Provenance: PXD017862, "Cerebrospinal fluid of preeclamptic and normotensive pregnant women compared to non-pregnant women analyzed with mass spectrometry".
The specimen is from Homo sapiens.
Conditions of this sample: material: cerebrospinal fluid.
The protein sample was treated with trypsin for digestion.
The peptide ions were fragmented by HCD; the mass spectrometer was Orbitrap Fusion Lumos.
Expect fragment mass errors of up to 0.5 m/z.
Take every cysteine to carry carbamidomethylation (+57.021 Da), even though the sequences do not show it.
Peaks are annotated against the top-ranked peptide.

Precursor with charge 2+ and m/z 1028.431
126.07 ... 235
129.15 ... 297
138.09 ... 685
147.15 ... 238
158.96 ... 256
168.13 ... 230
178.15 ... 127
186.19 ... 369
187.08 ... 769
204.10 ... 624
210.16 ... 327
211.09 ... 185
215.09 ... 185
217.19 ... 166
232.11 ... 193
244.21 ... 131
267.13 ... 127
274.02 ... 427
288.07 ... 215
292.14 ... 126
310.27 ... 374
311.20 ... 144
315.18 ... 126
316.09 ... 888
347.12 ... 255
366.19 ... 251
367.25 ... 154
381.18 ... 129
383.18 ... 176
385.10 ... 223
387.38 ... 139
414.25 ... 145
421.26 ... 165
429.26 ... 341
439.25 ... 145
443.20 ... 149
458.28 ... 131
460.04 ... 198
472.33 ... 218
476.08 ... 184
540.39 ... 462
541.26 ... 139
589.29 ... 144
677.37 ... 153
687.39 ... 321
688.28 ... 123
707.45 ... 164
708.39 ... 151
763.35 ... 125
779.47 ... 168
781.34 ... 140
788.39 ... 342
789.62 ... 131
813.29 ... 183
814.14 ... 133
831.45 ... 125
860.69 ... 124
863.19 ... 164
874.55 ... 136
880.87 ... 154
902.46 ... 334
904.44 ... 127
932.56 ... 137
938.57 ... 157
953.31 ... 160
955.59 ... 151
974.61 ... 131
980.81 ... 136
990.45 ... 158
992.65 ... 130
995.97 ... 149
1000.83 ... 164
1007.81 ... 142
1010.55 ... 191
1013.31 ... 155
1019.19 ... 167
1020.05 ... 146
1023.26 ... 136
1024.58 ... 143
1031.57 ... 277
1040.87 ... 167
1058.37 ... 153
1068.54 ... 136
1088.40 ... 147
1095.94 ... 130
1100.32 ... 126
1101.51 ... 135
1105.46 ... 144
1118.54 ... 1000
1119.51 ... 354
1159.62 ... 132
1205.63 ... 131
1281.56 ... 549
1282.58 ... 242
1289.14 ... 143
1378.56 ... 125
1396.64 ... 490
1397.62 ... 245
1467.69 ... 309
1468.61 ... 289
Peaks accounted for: 129.15 [y_1-H2O], 147.15 [y_1], 187.08 [b_2], 288.07 [a_3], 310.27 [y_2], 316.09 [b_3], 421.26 [y_3-H2O], 429.26 [b_4], 439.25 [y_3], 540.39 [y_4], 541.26 [y_4 iso1], 589.29 [b_5], 687.39 [y_5], 688.28 [y_5 iso1], 788.39 [y_6], 902.46 [y_7], 1031.57 [y_8], 1101.51 [y_9-NH3], 1118.54 [y_9], 1119.51 [y_9 iso1], 1281.56 [y_10], 1282.58 [y_10 iso1], 1396.64 [y_11], 1397.62 [y_11 iso1], 1467.69 [y_12], 1468.61 [y_12 iso1]
Possible peptides:
1. GQ(deam)ELCADYSENTFTEYK (fairly confident, 95%)
Mods: deamidation on Q2; Molecular formula: C88H126N20O35S; Calculated mass: 2054.8415 Da; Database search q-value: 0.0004; Measured neutral mass: 2054.847 Da